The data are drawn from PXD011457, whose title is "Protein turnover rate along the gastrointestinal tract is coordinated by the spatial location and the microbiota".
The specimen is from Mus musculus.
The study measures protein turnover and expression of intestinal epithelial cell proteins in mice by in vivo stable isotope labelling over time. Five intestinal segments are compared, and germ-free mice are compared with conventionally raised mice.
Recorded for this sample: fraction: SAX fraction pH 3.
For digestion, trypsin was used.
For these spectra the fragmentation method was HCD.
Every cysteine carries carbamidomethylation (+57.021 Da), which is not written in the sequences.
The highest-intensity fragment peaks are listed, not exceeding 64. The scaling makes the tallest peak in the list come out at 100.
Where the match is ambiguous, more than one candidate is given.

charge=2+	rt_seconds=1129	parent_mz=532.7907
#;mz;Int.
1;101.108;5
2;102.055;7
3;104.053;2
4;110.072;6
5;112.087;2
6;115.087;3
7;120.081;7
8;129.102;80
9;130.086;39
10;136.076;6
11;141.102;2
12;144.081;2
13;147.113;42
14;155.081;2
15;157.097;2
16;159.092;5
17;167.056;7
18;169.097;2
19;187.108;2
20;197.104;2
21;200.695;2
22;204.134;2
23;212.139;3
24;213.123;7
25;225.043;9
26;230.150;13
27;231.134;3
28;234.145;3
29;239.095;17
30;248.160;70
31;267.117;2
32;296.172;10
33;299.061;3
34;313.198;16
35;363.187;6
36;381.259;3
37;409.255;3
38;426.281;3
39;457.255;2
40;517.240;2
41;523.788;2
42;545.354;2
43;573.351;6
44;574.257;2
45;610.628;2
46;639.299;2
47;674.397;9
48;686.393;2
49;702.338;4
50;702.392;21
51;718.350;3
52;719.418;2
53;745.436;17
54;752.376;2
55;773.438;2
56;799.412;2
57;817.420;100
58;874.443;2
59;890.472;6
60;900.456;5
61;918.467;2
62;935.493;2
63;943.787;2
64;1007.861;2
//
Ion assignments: 147.113 (y1) | 248.160 (y2) | 363.187 (y3) | 639.299 (y5) | 752.376 (y6) | 157.097 (b2) | 313.198 (b3) | 426.281 (b4) | 573.351 (b5) | 702.392 (b6) | 817.420 (b7) | 918.467 (b8) | 130.086 (y1-NH3) | 230.150 (y2-H2O) | 231.134 (y2-NH3) | 890.472 (y7-H2O) | 296.172 (b3-NH3) | 409.255 (b4-NH3) | 799.412 (b7-H2O) | 900.456 (b8-H2O) | 129.102 (a2) | 545.354 (a5) | 674.397 (a6) | 523.788 (prec-H2O++) | 101.108 (imm(K)) | 102.055 (imm(E)) | 112.087 (imm(R-NH3)) | 120.081 (imm(F))
Best candidate: VGRLFEDTK [very strong]
PTMs: none; Share of listed intensity explained: 78%; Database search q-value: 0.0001; From protein: Testin (Tes, P47226); Protein's organism: Mus musculus; Measured neutral mass: 1063.567 Da; Order not fixed by the main ion series: V1-G2